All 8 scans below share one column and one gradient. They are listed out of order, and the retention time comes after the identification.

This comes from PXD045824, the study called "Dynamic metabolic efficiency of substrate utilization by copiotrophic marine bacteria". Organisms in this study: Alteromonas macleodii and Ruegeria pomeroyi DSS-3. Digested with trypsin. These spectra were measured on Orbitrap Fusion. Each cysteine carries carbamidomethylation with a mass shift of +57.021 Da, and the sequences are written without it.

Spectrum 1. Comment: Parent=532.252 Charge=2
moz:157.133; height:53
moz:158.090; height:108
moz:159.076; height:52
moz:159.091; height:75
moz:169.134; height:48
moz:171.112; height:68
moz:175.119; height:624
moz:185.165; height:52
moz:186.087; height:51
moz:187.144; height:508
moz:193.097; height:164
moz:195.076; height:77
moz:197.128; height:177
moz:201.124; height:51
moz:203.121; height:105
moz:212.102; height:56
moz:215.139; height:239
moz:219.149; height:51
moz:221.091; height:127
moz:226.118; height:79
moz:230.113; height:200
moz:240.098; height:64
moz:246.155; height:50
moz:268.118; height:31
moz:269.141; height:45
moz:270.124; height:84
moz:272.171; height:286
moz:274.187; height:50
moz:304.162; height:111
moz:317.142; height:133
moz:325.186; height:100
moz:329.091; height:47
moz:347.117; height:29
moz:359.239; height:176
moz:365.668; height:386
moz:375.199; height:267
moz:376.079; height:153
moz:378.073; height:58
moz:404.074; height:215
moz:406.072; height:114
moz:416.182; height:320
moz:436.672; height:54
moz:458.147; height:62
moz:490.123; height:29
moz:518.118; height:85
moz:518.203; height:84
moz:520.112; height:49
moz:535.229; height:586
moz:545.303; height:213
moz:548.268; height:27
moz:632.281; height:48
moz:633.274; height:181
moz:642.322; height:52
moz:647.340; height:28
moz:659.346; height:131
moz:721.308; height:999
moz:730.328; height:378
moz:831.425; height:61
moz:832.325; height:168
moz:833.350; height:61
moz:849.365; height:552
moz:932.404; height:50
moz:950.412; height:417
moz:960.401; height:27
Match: ITQWCAER
Conf.: firm
Alternative assignments: none close
What each peak is: 158.090 [y1-NH3]; 159.091 [W immonium]; 175.119 [y1]; 187.144 [a2]; 197.128 [b2-H2O]; 212.102 [int. TQ-H2O]; 215.139 [b2]; 230.113 [int. TQ]; 268.118 [y4^2]; 304.162 [y2]; 325.186 [b3-H2O]; 347.117 [int. WC]; 375.199 [y3]; 416.182 [y6-H2O^2]; 518.203 [y4-NH3]; 535.229 [y4]; 721.308 [y5]; 849.365 [y6]; 932.404 [y7-H2O]; 950.412 [y7]
Retention time: 52.2 min

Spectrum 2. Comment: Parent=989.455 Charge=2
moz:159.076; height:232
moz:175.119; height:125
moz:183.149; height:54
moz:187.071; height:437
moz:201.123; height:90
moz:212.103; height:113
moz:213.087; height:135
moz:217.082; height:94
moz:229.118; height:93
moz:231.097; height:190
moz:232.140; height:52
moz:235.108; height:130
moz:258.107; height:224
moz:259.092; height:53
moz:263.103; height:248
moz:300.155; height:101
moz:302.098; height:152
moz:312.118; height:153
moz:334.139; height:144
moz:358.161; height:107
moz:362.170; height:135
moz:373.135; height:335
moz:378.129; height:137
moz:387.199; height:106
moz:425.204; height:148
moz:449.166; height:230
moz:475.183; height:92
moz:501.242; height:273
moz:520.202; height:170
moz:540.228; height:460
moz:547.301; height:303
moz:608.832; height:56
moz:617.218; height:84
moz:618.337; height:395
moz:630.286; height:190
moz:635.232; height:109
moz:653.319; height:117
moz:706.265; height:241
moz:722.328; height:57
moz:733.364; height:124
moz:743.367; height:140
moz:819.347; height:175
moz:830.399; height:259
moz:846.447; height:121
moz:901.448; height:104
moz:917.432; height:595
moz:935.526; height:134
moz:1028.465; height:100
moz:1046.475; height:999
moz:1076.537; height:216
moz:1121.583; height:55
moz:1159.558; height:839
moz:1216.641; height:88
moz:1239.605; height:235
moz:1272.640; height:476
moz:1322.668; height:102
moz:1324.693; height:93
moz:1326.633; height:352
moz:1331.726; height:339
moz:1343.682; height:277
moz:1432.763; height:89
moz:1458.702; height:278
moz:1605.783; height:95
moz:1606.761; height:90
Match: DAADFDALIESSLENRPD
Conf.: firm
Alternative assignments: none close
What each peak is: 159.076 [a2]; 187.071 [b2]; 201.123 [int. SL]; 213.087 [y2-H2O]; 217.082 [int. ES]; 231.097 [y2]; 235.108 [int. DF-CO]; 258.107 [b3]; 263.103 [int. DF]; 300.155 [int. DAL]; 334.139 [int. ADF]; 373.135 [b4]; 378.129 [int. DFD]; 387.199 [y3]; 449.166 [int. ADFD]; 501.242 [y4]; 520.202 [b5]; 617.218 [b6-H2O]; 630.286 [y5]; 635.232 [b6]; 706.265 [b7]; 743.367 [y6]; 819.347 [b8]; 830.399 [y7]; 917.432 [y8]; 1028.465 [y9-H2O]; 1046.475 [y9]; 1159.558 [y10]; 1272.640 [y11]; 1343.682 [y12]; 1458.702 [y13]; 1605.783 [y14]
Retention time: 124.4 min

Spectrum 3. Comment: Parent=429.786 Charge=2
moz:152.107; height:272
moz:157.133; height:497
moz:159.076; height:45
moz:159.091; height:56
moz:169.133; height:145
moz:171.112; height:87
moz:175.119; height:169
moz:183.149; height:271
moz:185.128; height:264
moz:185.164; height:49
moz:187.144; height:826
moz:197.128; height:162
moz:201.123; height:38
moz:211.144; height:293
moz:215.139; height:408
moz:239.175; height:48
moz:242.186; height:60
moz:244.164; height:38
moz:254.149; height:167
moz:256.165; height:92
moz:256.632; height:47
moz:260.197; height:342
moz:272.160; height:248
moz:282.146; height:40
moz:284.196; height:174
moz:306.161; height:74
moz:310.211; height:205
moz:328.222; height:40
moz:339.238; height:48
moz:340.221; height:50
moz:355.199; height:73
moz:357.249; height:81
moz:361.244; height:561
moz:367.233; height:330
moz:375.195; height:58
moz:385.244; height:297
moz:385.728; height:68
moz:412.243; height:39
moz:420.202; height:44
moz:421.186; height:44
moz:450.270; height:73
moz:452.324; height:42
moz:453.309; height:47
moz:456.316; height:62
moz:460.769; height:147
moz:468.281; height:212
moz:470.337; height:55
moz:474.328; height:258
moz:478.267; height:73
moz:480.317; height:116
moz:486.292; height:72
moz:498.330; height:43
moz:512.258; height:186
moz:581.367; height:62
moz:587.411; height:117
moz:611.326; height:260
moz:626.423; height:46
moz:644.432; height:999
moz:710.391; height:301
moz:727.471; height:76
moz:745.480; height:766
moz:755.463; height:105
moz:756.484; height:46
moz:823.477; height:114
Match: LTGLLTLK
Conf.: firm
Alternative assignments: none close
What each peak is: 159.076 [int. TG]; 171.112 [int. GL]; 187.144 [a2]; 197.128 [b2-H2O]; 215.139 [b2]; 242.186 [y2-H2O]; 244.164 [a3]; 254.149 [b3-H2O]; 260.197 [y2]; 272.160 [b3]; 284.196 [int. GLL]; 310.211 [int. LLT-H2O]; 328.222 [int. LLT]; 357.249 [a4]; 361.244 [y3]; 367.233 [b4-H2O]; 385.244 [b4]; 456.316 [y4-H2O]; 470.337 [a5]; 474.328 [y4]; 480.317 [b5-H2O]; 498.330 [b5]; 581.367 [b6-H2O]; 587.411 [y5]; 626.423 [y6-H2O]; 644.432 [y6]; 727.471 [y7-H2O]; 745.480 [y7]
Another precursor seems to contribute: ALAIPLVVHAER, 3+, precursor 430.26. Ions: 175.119 [y1]; 185.128 [b2]; 256.165 [b3]; 512.258 [y4]; 611.326 [y5]; 710.391 [y6]; 823.477 [y7]
Retention time: 87.6 min

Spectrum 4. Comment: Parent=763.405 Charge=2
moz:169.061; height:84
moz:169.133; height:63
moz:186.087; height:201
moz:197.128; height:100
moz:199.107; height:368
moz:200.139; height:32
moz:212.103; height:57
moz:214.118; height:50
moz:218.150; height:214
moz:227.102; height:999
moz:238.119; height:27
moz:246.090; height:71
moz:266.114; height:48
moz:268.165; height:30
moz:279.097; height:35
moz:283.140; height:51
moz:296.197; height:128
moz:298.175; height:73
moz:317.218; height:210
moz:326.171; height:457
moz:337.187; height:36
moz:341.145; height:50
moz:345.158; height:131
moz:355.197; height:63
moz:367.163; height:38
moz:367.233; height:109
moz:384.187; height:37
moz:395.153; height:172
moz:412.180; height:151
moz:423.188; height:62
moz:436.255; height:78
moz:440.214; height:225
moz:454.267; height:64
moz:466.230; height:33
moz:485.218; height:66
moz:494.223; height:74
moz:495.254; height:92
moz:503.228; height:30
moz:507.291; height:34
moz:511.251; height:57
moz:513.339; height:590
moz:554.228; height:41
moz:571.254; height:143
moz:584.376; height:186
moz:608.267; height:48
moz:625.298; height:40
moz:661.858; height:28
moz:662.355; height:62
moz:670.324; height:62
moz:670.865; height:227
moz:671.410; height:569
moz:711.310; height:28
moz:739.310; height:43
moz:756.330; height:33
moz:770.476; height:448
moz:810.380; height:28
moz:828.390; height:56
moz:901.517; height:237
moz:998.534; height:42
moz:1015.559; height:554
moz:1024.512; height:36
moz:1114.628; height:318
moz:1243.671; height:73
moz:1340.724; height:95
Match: ANPEVNMVSAPVVAK
Conf.: firm
Alternative assignments: none close
What each peak is: 169.061 [b2-NH3]; 169.133 [int. PV-CO]; 186.087 [b2]; 197.128 [int. PV]; 199.107 [int. PE-CO]; 200.139 [y2-H2O]; 212.103 [int. NP]; 214.118 [int. VN]; 218.150 [y2]; 227.102 [int. PE]; 246.090 [int. NM]; 266.114 [b3-NH3]; 268.165 [int. APV]; 283.140 [b3]; 296.197 [int. PVV]; 317.218 [y3]; 326.171 [int. PEV]; 341.145 [int. NPE]; 345.158 [int. VNM]; 355.197 [int. VSAP]; 367.233 [int. APVV]; 384.187 [a4]; 395.153 [b4-NH3]; 412.180 [b4]; 440.214 [int. NPEV]; 494.223 [b5-NH3]; 511.251 [b5]; 513.339 [y5]; 571.254 [int. PEVNM]; 584.376 [y6]; 608.267 [b6-NH3]; 625.298 [b6]; 661.858 [y13-H2O^2]; 662.355 [y13-NH3^2]; 670.324 [int. PEVNMV]; 670.865 [y13^2]; 671.410 [y7]; 739.310 [b7-NH3]; 756.330 [b7]; 770.476 [y8]; 901.517 [y9]; 998.534 [y10-NH3]; 1015.559 [y10]; 1114.628 [y11]; 1243.671 [y12]; 1340.724 [y13]
Retention time: 73.8 min

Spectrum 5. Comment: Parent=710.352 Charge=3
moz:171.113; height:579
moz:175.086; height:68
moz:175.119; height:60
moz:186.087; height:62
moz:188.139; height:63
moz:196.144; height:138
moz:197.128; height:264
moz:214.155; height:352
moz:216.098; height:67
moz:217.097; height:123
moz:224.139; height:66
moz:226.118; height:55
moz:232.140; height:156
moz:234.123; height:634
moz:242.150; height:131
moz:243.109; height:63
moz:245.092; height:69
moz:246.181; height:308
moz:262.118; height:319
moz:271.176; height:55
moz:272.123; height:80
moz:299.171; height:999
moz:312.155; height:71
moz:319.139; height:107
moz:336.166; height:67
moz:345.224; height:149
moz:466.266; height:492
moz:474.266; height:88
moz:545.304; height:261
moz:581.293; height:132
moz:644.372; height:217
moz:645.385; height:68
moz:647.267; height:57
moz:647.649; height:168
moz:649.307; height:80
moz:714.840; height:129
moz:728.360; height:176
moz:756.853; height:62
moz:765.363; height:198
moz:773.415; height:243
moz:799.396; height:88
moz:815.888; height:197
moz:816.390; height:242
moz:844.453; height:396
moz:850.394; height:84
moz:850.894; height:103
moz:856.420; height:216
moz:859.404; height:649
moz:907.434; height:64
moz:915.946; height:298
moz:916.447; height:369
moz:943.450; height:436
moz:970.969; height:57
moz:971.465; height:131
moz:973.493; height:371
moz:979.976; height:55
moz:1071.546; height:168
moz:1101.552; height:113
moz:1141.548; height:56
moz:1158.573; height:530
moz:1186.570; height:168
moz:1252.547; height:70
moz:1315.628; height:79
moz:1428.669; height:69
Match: GIQISTTNQDKSGAFDGYVK
Conf.: firm
Alternative assignments: none close
What each peak is: 171.113 [b2]; 214.155 [int. IQ-CO]; 216.098 [int. TN]; 242.150 [int. IQ]; 243.109 [int. NQ]; 246.181 [y2]; 271.176 [a3]; 299.171 [b3]; 466.266 [y4]; 581.293 [y5]; 649.307 [y12-NH3^2]; 714.840 [y13^2]; 728.360 [y6]; 756.853 [y14-NH3^2]; 765.363 [y14^2]; 799.396 [y7]; 815.888 [y15^2]; 816.390 [y15^2+i]; 850.394 [y16-H2O^2]; 850.894 [y16-NH3^2]; 856.420 [y8]; 859.404 [y16^2]; 907.434 [y17-NH3^2]; 915.946 [y17^2]; 916.447 [y17^2+i]; 943.450 [y9]; 970.969 [y18-H2O^2]; 971.465 [y18-NH3^2]; 979.976 [y18^2]; 1071.546 [y10]; 1186.570 [y11]; 1428.669 [y13]
Another precursor seems to contribute: NFGQEAEVAEIGR, 2+, precursor 710.35. Ions: 175.119 [y1]; 232.140 [y2]; 262.118 [b2]; 319.139 [b3]; 345.224 [y3]; 474.266 [y4]; 545.304 [y5]; 644.372 [y6]; 773.415 [y7]; 844.453 [y8]; 973.493 [y9]; 1101.552 [y10]; 1158.573 [y11]
Retention time: 77.2 min

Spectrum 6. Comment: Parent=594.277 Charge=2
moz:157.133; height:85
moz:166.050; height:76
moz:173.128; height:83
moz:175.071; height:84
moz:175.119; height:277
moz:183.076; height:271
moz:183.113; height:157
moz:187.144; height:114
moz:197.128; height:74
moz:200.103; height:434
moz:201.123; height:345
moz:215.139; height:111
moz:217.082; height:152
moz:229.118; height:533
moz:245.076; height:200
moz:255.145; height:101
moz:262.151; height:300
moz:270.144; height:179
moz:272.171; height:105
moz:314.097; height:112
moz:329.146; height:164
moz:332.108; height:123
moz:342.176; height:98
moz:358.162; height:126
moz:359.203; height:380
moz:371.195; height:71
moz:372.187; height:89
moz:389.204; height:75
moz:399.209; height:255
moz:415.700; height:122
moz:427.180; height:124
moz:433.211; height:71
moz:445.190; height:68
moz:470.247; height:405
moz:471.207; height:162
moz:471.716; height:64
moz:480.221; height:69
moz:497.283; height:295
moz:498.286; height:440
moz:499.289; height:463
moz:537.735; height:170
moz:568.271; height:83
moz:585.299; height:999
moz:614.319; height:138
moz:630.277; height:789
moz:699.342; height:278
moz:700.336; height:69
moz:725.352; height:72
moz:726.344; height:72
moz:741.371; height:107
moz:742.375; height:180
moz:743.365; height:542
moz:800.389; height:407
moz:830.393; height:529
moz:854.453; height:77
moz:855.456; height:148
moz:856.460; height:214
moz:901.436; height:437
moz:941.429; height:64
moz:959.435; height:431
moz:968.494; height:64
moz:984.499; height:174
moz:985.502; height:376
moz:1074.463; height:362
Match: LDESLCAHSR
Conf.: firm
Alternative assignments: none close
What each peak is: 175.119 [y1]; 201.123 [a2]; 217.082 [int. ES]; 229.118 [b2]; 245.076 [int. DE]; 262.151 [y2]; 314.097 [int. DES-H2O]; 332.108 [int. DES]; 358.162 [b3]; 372.187 [y6^2]; 399.209 [y3]; 415.700 [y7^2]; 427.180 [b4-H2O]; 445.190 [b4]; 470.247 [y4]; 480.221 [y8^2]; 537.735 [y9^2]; 630.277 [y5]; 725.352 [y6-H2O]; 743.365 [y6]; 830.393 [y7]; 941.429 [y8-H2O]; 959.435 [y8]; 1074.463 [y9]
Another precursor seems to contribute: SSLTTNPEPSR, 2+, precursor 594.80. Ions: 175.071 [b2]; 359.203 [y3]; 389.204 [b4]; 585.299 [y5]; 699.342 [y6]; 800.389 [y7]; 901.436 [y8]
Retention time: 41.3 min

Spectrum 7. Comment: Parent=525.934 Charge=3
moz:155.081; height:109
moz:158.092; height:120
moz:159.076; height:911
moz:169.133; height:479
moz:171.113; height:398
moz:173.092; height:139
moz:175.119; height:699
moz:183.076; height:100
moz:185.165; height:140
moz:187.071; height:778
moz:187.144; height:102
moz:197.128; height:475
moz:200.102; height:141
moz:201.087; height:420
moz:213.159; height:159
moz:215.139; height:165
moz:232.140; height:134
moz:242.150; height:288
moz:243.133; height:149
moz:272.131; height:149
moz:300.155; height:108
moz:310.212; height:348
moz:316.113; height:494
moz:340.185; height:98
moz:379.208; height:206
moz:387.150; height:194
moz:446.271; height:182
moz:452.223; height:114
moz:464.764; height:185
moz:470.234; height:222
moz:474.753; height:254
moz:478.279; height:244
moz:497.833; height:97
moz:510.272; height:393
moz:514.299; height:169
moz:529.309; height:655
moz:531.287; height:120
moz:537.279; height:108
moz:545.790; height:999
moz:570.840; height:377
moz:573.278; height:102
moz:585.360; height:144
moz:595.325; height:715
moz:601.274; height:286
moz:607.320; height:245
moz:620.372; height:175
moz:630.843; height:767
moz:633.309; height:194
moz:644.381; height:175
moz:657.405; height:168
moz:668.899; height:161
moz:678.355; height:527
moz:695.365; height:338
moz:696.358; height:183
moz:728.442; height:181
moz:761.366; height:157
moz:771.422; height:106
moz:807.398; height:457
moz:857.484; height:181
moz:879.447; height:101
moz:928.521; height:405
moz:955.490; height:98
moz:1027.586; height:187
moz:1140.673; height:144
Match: DAEAVAAGLQGFRDR
Conf.: firm
Alternative assignments: none close
What each peak is: 158.092 [y1-NH3]; 159.076 [a2]; 171.113 [int. AV]; 173.092 [int. AE-CO]; 175.119 [y1]; 183.076 [int. AE-H2O]; 187.071 [b2]; 200.102 [int. AAG]; 201.087 [int. AE]; 272.131 [y2-H2O]; 300.155 [int. EAV]; 316.113 [b3]; 387.150 [b4]; 474.753 [y8^2]; 510.272 [y9^2]; 537.279 [y10-NH3^2]; 545.790 [y10^2]; 595.325 [y11^2]; 630.843 [y12^2]; 633.309 [y5-NH3]; 695.365 [y13^2]; 761.366 [y6-NH3]
Another precursor seems to contribute: AGLPVLVAEAKPSVAR, 3+, precursor 526.65. Ions: 242.150 [b3]; 529.309 [y5]; 657.405 [y6]; 728.442 [y7]; 857.484 [y8]; 928.521 [y9]; 1027.586 [y10]; 1140.673 [y11]
Retention time: 82.6 min

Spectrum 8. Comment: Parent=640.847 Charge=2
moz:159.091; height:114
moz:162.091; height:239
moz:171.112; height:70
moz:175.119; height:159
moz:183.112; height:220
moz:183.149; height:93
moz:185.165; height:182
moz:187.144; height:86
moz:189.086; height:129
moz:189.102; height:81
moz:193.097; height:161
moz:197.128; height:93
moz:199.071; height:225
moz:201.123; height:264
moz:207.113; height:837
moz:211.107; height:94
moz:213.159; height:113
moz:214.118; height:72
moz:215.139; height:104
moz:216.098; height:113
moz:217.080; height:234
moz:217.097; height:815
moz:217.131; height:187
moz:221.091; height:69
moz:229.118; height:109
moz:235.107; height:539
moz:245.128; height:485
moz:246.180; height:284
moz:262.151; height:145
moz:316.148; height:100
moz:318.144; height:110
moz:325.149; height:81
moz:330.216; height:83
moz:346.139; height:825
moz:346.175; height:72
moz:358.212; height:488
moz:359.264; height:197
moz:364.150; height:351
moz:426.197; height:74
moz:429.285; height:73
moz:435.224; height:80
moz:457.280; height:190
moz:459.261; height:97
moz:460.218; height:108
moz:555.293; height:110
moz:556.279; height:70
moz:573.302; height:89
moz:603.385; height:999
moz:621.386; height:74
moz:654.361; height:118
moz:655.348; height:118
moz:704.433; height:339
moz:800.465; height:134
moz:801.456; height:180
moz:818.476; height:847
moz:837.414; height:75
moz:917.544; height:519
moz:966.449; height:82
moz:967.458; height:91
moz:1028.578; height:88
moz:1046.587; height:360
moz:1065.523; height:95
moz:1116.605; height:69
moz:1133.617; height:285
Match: FSEVNTPFIVK
Conf.: firm
Alternative assignments: none close
What each peak is: 185.165 [int. IV-CO]; 189.086 [int. SE-CO]; 199.071 [int. SE-H2O]; 201.123 [int. EV-CO]; 207.113 [a2]; 211.107 [int. EV-H2O]; 213.159 [int. IV]; 214.118 [int. VN]; 216.098 [int. NT]; 217.080 [int. SE]; 217.097 [b2-H2O]; 217.131 [int. PF-CO]; 229.118 [int. EV]; 235.107 [b2]; 245.128 [int. PF]; 246.180 [y2]; 316.148 [int. SEV]; 346.139 [b3-H2O]; 346.175 [int. TPF]; 358.212 [int. PFI]; 359.264 [y3]; 364.150 [b3]; 457.280 [int. PFIV]; 459.261 [int. TPFI]; 460.218 [int. NTPF]; 603.385 [y5]; 704.433 [y6]; 800.465 [y7-H2O]; 801.456 [y7-NH3]; 818.476 [y7]; 917.544 [y8]; 1028.578 [y9-H2O]; 1046.587 [y9]; 1133.617 [y10]
Retention time: 90.5 min